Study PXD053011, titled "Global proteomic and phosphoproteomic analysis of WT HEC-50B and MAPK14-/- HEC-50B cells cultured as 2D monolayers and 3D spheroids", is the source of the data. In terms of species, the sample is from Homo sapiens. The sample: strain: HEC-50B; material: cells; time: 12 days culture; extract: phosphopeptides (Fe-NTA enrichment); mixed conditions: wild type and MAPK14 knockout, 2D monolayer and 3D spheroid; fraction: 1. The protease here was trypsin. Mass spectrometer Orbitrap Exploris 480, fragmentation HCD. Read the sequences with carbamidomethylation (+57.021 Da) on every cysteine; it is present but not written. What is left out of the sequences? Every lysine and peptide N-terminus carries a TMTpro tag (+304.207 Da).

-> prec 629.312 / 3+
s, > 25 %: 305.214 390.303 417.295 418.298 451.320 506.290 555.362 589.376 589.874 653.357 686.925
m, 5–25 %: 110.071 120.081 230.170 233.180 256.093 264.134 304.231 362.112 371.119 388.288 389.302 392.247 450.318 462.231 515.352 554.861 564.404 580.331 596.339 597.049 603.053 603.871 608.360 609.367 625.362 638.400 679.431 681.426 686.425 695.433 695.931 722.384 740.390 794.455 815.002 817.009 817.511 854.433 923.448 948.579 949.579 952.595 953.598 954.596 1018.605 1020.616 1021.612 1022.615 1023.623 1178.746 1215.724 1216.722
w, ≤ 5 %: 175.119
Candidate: SNFSNS[Phospho]ADDIK, 99%
Molecular formula: C65[13C]14H127N16[15N]4O30P
Calculated monoisotopic mass: 1884.9116 Da
Bonds covered: 9 of 10
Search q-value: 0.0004
Protein match: Chromobox protein homolog 5 (CBX5, P45973)
Taxon: Homo sapiens
Measured neutral mass: 1884.914 Da
Matched peaks:
mz,ion
120.081,immonium F
305.214,whole tag
392.247,b1
451.320,y1
506.290,b2
564.404,y2
625.362,a3
653.357,b3
679.431,y3
722.384,b4-H2O
740.390,b4
794.455,y4
854.433,b5
923.448,b6-H3PO4